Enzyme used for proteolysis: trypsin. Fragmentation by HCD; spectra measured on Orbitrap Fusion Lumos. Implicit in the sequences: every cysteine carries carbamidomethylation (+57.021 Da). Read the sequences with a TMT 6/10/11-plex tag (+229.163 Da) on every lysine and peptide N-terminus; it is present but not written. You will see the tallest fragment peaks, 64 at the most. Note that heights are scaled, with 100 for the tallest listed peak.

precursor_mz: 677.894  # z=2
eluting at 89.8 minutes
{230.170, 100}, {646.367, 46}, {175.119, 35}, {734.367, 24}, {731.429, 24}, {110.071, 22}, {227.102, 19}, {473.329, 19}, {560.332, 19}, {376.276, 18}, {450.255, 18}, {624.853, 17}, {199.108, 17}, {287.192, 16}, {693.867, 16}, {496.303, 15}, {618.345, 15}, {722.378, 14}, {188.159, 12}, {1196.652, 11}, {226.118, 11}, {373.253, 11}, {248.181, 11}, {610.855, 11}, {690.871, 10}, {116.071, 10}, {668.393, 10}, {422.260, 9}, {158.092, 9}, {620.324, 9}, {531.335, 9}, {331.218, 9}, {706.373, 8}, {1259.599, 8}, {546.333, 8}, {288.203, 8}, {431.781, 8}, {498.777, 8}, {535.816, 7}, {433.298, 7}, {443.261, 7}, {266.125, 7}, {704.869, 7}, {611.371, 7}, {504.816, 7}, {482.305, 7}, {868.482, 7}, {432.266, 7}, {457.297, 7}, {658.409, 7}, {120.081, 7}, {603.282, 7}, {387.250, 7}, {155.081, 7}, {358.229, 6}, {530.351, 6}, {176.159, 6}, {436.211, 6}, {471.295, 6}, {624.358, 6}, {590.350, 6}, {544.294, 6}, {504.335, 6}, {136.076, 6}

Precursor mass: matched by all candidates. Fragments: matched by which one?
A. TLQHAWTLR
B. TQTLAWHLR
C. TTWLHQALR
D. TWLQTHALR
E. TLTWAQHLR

Best fit: C

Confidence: 0.99
Marked peaks:
110.071	imm(H)
158.092	y1-NH3
175.119	y1
230.170	intact tag
288.203	y2
331.218	b1
432.266	b2
498.777	b6++
590.350	a3
618.345	b3
624.358	y5
731.429	b4
868.482	b5